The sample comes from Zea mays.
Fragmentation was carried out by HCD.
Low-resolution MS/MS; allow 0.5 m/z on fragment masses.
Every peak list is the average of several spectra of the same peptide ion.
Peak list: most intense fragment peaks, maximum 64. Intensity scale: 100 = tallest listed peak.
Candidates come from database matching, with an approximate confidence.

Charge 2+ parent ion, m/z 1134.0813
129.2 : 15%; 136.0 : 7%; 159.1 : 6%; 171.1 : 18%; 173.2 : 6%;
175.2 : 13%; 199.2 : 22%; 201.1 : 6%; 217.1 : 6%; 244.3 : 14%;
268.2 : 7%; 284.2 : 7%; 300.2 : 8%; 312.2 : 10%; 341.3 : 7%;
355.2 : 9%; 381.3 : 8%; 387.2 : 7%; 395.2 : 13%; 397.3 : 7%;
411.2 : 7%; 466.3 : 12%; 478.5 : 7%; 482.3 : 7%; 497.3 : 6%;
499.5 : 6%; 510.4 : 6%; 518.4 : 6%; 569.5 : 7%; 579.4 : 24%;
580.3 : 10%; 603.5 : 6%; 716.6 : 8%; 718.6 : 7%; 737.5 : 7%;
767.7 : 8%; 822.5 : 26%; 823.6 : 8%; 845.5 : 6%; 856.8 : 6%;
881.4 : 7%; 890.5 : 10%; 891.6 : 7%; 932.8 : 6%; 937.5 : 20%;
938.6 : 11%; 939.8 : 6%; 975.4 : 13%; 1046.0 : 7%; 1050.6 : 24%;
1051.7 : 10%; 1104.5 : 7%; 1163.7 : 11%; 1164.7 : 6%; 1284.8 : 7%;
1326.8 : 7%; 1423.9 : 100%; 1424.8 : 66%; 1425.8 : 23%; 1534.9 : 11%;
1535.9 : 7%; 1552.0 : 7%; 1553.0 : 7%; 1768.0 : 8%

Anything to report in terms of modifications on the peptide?
No.

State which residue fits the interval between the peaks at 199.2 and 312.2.
Gap 113.0: leucine or isoleucine (L/I), residue mass 113.1.

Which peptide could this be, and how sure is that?
  VVLSTSEQPYLLDQDLAGYR (confidence 99%)

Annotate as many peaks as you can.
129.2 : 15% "?"; 136.0 : 7% "immonium Y"; 159.1 : 6% "?"; 171.1 : 18% "a2"; 173.2 : 6% "?";
175.2 : 13% "y1"; 199.2 : 22% "b2"; 201.1 : 6% "?"; 217.1 : 6% "?"; 244.3 : 14% "?";
268.2 : 7% "?"; 284.2 : 7% "a3"; 300.2 : 8% "?"; 312.2 : 10% "b3"; 341.3 : 7% "?";
355.2 : 9% "?"; 381.3 : 8% "b4-H2O"; 387.2 : 7% "?"; 395.2 : 13% "y3"; 397.3 : 7% "?";
411.2 : 7% "?"; 466.3 : 12% "y4"; 478.5 : 7% "?"; 482.3 : 7% "b5-H2O"; 497.3 : 6% "?";
499.5 : 6% "?"; 510.4 : 6% "?"; 518.4 : 6% "?"; 569.5 : 7% "b6-H2O"; 579.4 : 24% "y5";
580.3 : 10% "y5 isotope"; 603.5 : 6% "?"; 716.6 : 8% "b7"; 718.6 : 7% "?"; 737.5 : 7% "?";
767.7 : 8% "y13-H2O 2+"; 822.5 : 26% "y7"; 823.6 : 8% "y7 isotope"; 845.5 : 6% "?"; 856.8 : 6% "?";
881.4 : 7% "?"; 890.5 : 10% "?"; 891.6 : 7% "?"; 932.8 : 6% "?"; 937.5 : 20% "y8";
938.6 : 11% "y8 isotope"; 939.8 : 6% "?"; 975.4 : 13% "?"; 1046.0 : 7% "?"; 1050.6 : 24% "y9";
1051.7 : 10% "y9 isotope"; 1104.5 : 7% "b10"; 1163.7 : 11% "y10"; 1164.7 : 6% "y10 isotope"; 1284.8 : 7% "?";
1326.8 : 7% "y11"; 1423.9 : 100% "y12"; 1424.8 : 66% "y12 isotope"; 1425.8 : 23% "?"; 1534.9 : 11% "?";
1535.9 : 7% "?"; 1552.0 : 7% "y13"; 1553.0 : 7% "y13 isotope"; 1768.0 : 8% "y15"

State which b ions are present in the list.
b2, b3, b7 and b10.

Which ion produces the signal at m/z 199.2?
At m/z 199.2: b2, corresponding to the first 2 residues (VV), charge 1+.

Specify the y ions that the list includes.
y1, y3, y4, y5, y7, y8, y9, y10, y11, y12, y13 and y15.